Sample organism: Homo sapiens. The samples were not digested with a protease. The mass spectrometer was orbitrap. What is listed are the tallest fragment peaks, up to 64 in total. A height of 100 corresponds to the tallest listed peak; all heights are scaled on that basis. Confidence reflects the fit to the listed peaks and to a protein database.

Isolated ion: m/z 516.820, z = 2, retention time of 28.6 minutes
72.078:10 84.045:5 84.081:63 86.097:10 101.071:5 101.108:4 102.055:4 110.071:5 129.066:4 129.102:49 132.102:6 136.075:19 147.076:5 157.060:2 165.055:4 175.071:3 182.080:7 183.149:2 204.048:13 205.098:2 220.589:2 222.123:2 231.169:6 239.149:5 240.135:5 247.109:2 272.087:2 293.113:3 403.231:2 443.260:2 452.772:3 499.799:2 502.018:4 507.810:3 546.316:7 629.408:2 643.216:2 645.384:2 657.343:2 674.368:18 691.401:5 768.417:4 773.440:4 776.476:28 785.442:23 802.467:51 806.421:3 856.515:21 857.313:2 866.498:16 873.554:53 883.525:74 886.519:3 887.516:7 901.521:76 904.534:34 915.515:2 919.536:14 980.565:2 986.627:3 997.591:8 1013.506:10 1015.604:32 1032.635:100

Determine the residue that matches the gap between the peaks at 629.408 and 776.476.
It works out to 147.068, which fits phenylalanine (F) (residue mass 147.068).

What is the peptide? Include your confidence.
- KQFRNKVL - very strong, 99%

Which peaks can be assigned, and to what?
84.045	immonium Q-NH3
84.081	immonium K-NH3
86.097	immonium L/I
101.071	immonium Q
101.108	a1
132.102	y1
231.169	y2
239.149	b2-H2O
240.135	b2-NH3
452.772	y7^2
507.810	precursor-H2O^2
546.316	FRNK internal
629.408	y5
657.343	b5-NH3
674.368	b5
776.476	y6
785.442	b6-NH3
802.467	b6
883.525	b7-H2O
887.516	y7-NH3
904.534	y7
1032.635	precursor

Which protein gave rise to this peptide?
26S proteasome non-ATPase regulatory subunit 1 (PSMD1, Q99460), residues 191 to 198.